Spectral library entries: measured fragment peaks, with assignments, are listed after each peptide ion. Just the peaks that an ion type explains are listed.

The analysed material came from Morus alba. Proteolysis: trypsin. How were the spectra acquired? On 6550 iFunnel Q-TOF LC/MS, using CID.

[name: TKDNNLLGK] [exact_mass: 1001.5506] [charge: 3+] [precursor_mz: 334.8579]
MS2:
	(74.058, 17) <y1^2>
	(84.081, 7) <K-NH3 immonium>
	(86.095, 100) <L/I immonium>
	(147.112, 9) <y1>
	(159.111, 9) <y3^2>
	(186.122, 13) <y2-H2O>
	(204.133, 47) <y2>
	(212.140, 3) <b2-H2O>
	(278.620, 19) <b5-NH3^2>
	(287.132, 17) <b5^2>
	(317.216, 71) <y3>
	(329.183, 33) <precursor-NH3^3>
	(343.681, 5) <b6^2>
	(344.116, 2) <internal DNN>
	(378.211, 9) <y7-H2O^2>
	(400.218, 3) <b7^2>
	(430.303, 24) <y4>
	(451.264, 3) <y8^2>
	(527.323, 3) <y5-NH3>
	(544.336, 8) <y5>
	(556.230, 11) <b5-NH3>
	(573.261, 26) <b5>
	(668.334, 6) <b6-H2O>
	(669.318, 7) <b6-NH3>
	(686.338, 13) <b6>
END
Confidence in the match: 98%

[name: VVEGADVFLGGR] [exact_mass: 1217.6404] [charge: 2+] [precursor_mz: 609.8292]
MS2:
	(72.080, 84) <V immonium>
	(86.096, 21) <L/I immonium>
	(120.080, 5) <F immonium>
	(171.149, 100) <a2>
	(199.144, 44) <b2>
	(272.134, 8) <y3-NH3>
	(289.158, 5) <y3>
	(300.188, 9) <a3>
	(328.187, 17) <b3>
	(402.243, 7) <y4>
	(510.757, 17) <y10^2>
	(549.312, 34) <y5>
	(571.281, 15) <b6>
	(601.313, 8) <precursor-NH3^2>
	(648.383, 9) <y6>
	(670.338, 10) <b7>
	(763.412, 15) <y7>
	(834.438, 21) <y8>
	(891.464, 15) <y9>
	(1020.515, 27) <y10>
END
Confidence in the match: 99%